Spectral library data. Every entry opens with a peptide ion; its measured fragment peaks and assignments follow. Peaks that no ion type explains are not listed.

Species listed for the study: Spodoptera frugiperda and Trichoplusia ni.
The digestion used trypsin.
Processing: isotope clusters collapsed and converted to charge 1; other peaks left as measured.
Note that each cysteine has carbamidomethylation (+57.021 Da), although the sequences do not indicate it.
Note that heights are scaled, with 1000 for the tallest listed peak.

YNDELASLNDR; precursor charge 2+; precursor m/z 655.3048
  136.076=569 (Y immonium)
  175.119=181 (y1)
  230.077=61 (internal ND)
  245.077=41 (internal DE)
  261.088=56 (b2-NH3)
  278.113=249 (b2)
  359.120=54 (internal NDE)
  393.141=217 (b3)
  505.156=59 (b4-NH3)
  517.270=45 (y4)
  604.308=462 (y5)
  675.340=1000 (y6)
  788.422=472 (y7)
  917.466=260 (y8)
  1032.498=821 (y9)
  1146.550=227 (y10)
P(correct): 99%

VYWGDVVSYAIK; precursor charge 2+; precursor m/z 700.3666
  129.103=22 (y1-H2O)
  130.086=25 (y1-NH3)
  136.076=715 (Y immonium)
  147.113=89 (y1)
  159.092=614 (W immonium)
  235.145=694 (a2)
  244.108=28 (internal WG)
  260.198=40 (y2)
  263.140=201 (b2)
  331.234=51 (y3)
  359.136=93 (internal WGD)
  494.300=86 (y4)
  560.789=56 (y10-NH3 2+)
  581.332=229 (y5)
  621.272=28 (b5)
  680.400=257 (y6)
  779.467=160 (y7)
  894.502=194 (y8)
  951.515=982 (y9)
  1137.597=1000 (y10)
P(correct): 99%

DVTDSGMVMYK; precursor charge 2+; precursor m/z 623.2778
  129.102=218 (y1-H2O)
  136.075=47 (Y immonium)
  147.113=169 (y1)
  187.108=1000 (a2)
  215.103=224 (b2)
  217.082=83 (internal TD)
  310.177=64 (y2)
  375.168=53 (internal SGMV)
  441.219=178 (y3)
  540.287=137 (y4)
  728.349=56 (y6)
  815.381=278 (y7)
  930.406=281 (y8)
  1031.452=542 (y9)
P(correct): 98%

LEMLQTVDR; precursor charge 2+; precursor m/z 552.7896
  158.092=126 (y1-NH3)
  175.119=1000 (y1)
  215.139=555 (a2)
  237.123=237 (y4-NH3 2+)
  243.134=595 (b2)
  490.261=185 (y4)
  601.296=120 (y5-NH3)
  618.319=252 (y5)
  731.404=254 (y6)
  862.445=547 (y7)
  991.485=114 (y8)
P(correct): 99%